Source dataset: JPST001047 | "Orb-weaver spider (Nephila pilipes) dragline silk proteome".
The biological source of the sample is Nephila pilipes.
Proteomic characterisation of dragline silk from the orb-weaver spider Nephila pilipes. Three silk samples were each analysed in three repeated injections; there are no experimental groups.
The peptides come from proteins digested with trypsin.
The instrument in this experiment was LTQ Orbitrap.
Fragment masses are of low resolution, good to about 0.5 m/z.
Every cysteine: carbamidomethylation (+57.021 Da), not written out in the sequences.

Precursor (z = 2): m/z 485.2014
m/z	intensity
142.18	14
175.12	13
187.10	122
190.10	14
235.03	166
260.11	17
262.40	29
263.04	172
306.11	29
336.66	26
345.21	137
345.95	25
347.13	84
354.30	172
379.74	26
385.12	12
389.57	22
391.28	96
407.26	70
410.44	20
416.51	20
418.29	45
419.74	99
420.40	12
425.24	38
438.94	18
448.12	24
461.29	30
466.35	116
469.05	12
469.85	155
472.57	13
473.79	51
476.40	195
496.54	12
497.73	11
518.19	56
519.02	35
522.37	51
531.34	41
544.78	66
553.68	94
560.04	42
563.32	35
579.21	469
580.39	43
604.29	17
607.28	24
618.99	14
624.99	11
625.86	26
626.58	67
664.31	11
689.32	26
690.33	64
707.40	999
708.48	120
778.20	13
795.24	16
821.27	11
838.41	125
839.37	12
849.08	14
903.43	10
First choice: MMQGDTMR [99%]
PTMs: none | Matched intensity: 67% | Backbone bonds with an ion: 6 of 7 | Protein match: Major ampullate spidroin 3C variant 1 (MaSp3C1, A0A8X6USJ2) | Neutral mass: 968.388 Da | Order not fixed by the main ion series: M7-R8
Assigned peaks: 235.03 (a2) | 263.04 (b2) | 306.11 (y2) | 345.21 (y6-H2O++) | 354.30 (y6++) | 391.28 (b3) | 407.26 (y3) | 419.74 (y7++) | 448.12 (b4) | 476.40 (precursor-H2O++) | 522.37 (y4) | 563.32 (b5) | 579.21 (y5) | 580.39 (y5 isotope) | 689.32 (y6-H2O) | 690.33 (y6-NH3) | 707.40 (y6) | 708.48 (y6 isotope) | 838.41 (y7) | 839.37 (y7 isotope)